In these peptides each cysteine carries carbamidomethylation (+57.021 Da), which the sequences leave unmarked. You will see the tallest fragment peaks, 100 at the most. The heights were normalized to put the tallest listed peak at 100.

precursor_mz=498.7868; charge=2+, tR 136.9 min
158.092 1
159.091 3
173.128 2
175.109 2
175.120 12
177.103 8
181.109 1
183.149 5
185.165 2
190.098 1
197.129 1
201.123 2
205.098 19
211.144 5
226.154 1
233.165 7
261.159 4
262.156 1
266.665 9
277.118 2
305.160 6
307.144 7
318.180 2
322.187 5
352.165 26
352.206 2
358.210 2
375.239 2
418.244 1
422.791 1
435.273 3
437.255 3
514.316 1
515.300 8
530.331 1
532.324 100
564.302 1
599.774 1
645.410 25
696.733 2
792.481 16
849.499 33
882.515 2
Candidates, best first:
* FGFLPIFR [0.99]
Modifications: none
Formula: C52H73N11O9
Calculated monoisotopic mass: 995.5593 Da
Mass error: -0.2 ppm
Share of listed intensity explained: 88%
Backbone bonds with an ion: 7 of 7
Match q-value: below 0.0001
From protein: Flagellar biosynthesis protein FlhF (flhF, O67266)
Position in protein: 39-46
Taxon: Aquifex aeolicus
Measured neutral mass: 995.559 Da
Order not fixed by the main ion series: none
Ions assigned: y1-NH3 = 158.092, y1 = 175.120, a2 = 177.103, int LP-CO = 183.149, b2 = 205.098, int LP = 211.144, int FL-CO = 233.165, int FL = 261.159, y4++ = 266.665, y2-NH3 = 305.160, int GFL = 318.180, y2 = 322.187, b3 = 352.165, int FLP = 358.210, y3-NH3 = 418.244, y3 = 435.273, y4-H2O = 514.316, y4-NH3 = 515.300, y4 = 532.324, y5 = 645.410, y6 = 792.481, y7 = 849.499

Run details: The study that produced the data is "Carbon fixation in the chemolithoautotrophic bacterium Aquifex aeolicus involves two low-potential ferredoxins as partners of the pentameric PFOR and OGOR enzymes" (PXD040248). The biological source of the sample is Aquifex aeolicus. Conditions of this sample: strain: VF5; material: cells; medium: SME mineral medium with thiosulfate under H2/CO2; time: late exponential phase; extract: total protein extract (5% SDS), S-Trap digestion. The digestion used trypsin. Spectra were recorded on Q Exactive using HCD fragmentation.